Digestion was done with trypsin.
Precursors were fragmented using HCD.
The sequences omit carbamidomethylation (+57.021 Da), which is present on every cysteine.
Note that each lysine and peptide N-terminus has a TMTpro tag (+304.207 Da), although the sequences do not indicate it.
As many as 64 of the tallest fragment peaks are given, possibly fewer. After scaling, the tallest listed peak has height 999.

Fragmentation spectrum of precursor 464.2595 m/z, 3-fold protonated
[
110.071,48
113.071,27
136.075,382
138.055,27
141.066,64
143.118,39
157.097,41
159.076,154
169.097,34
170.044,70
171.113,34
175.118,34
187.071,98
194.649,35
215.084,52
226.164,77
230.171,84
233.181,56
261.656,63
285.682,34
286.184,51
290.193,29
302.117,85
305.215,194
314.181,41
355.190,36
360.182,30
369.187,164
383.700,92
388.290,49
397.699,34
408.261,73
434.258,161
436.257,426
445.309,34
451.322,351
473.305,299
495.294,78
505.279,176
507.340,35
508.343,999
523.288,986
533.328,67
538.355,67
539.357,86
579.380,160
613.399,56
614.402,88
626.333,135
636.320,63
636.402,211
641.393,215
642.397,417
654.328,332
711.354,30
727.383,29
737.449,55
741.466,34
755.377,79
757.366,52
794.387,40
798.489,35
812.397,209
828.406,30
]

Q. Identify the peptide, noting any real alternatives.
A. MSMTGAGK [99%]

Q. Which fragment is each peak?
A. 508.343 (y2), 523.288 (b2), 436.257 (b1), 451.322 (y1), 654.328 (b3), 636.402 (y4), 812.397 (b5), 305.215 (whole tag), 505.279 (b2-H2O), 579.380 (y3), 159.076 (TG internal), 626.333 (a3), 755.377 (b4), 495.294 (a2), 226.164 (y1++), 408.261 (a1), 141.066 (TG-H2O internal), 636.320 (b3-H2O), 737.449 (y5), 794.387 (b5-H2O), 290.193 (y3++), 727.383 (a4)

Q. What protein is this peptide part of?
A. Histone-lysine N-methyltransferase EHMT2 (EHMT2, Q96KQ7), residues 132 to 139.

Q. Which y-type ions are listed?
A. y1, y2, y3, y4 and y5.